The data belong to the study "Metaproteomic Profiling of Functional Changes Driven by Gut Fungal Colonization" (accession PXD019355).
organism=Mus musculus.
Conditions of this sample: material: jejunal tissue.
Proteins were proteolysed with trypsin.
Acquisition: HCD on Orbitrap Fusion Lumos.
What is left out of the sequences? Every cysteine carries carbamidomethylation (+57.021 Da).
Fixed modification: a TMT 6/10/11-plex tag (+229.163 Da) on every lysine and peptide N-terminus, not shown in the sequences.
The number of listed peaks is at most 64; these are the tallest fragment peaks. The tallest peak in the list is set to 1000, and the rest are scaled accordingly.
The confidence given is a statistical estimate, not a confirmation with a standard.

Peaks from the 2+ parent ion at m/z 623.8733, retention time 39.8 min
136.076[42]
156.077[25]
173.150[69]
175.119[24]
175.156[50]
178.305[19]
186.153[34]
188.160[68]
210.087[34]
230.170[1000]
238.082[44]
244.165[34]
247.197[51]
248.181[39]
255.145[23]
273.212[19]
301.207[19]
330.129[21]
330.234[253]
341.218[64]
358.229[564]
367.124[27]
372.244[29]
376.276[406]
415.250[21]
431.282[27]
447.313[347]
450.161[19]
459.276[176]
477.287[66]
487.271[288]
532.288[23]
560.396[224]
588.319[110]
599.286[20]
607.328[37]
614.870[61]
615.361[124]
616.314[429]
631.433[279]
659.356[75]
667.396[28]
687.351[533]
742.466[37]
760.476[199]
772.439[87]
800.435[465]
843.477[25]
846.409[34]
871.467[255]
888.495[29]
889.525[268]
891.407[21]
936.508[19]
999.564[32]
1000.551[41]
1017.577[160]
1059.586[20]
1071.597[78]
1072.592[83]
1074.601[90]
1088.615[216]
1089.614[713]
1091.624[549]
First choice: QEEALAK
Est. probability: 0.99
Alternative assignments: none close
Mods: only the fixed ones | Share of listed intensity explained: 67% | Bonds covered: 6 of 6 | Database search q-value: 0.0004 | Measured neutral mass: 1245.732 Da
Marked peaks:
* 376.276 = y1
* 447.313 = y2
* 560.396 = y3
* 631.433 = y4
* 760.476 = y5
* 889.525 = y6
* 358.229 = b1
* 487.271 = b2
* 616.314 = b3
* 687.351 = b4
* 800.435 = b5
* 871.467 = b6
* 742.466 = y5-H2O
* 599.286 = b3-NH3
* 330.234 = a1
* 459.276 = a2
* 588.319 = a3
* 659.356 = a4
* 772.439 = a5
* 843.477 = a6
* 614.870 = parent-H2O²⁺
* 615.361 = parent-NH3²⁺
* 330.129 = int EEA
* 230.170 = intact tag